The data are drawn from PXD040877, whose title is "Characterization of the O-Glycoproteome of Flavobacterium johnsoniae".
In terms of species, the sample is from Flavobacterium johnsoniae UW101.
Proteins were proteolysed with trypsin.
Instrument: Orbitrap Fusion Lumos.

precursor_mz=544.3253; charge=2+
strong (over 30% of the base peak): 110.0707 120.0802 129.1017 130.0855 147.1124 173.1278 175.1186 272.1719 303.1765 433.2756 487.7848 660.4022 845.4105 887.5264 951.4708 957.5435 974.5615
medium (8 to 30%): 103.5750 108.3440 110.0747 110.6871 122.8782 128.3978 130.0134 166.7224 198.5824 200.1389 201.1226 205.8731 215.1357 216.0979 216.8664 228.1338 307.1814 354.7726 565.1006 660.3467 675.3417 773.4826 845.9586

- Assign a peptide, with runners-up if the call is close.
  ISNINITGKK
Reliability: 0.99
Runners-up: none in contention

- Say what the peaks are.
  y1 (147.1124); y4 (433.2756); y6 (660.4022); y7 (773.4826); y8 (887.5264); y9 (974.5615); y9^2+ (487.7848); b2 (201.1226); y1-18 (129.1017); y1-17 (130.0855); a2 (173.1278)

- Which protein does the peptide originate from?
  Candidate beta-glycosyltransferase Glycosyltransferase family 2 (Fjoh_0315, A5FN66), residues 209 to 218.